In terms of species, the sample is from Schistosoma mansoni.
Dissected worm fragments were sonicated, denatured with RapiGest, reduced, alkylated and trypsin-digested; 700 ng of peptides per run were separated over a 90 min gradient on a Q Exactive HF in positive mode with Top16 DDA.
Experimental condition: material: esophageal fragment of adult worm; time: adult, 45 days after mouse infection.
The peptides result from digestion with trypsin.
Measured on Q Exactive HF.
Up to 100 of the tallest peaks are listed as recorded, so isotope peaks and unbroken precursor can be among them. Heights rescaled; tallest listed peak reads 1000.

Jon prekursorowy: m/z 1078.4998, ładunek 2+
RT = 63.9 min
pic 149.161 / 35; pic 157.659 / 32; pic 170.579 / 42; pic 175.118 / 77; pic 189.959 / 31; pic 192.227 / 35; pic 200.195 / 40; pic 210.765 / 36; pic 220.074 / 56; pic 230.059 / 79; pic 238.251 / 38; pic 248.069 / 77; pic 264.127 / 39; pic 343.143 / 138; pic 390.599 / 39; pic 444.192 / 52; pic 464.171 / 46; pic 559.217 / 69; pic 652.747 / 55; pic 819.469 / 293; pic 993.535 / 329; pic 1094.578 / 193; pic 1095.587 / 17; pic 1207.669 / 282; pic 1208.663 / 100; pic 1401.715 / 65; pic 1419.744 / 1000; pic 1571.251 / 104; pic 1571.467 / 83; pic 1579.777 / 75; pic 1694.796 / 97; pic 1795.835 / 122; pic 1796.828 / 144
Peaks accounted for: 175.118: y1 +R; 819.469: y7; 993.535: y9 +SS; 1094.578: y10 +T; 1207.669: y11 +L; 1419.744: y13 +PD; 1579.777: y14 +C[Carbamidomethyl]; 1694.796: y15 +D; 1795.835: y16 +T; 248.069: b2 +C[Carbamidomethyl]S; 1401.715: y13-H2O; 230.059: b2-H2O; 343.143: b3-H2O; 444.192: b4-H2O; 559.217: b5-H2O; 220.074: a2; 1095.587: y10 isotope; 1208.663: y11 isotope; 1796.828: y16 isotope
Sequences that fit:
  C[Carbamidomethyl]SITDC[Carbamidomethyl]PDLTSSPYGLTLR, 99%
Precursor mass error: -3.5 ppm
Share of listed intensity explained: 83%
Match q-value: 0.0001
Precursor neutral mass: 2154.985 Da
Order taken from the database: C1-S2, P7-D8, P13-L18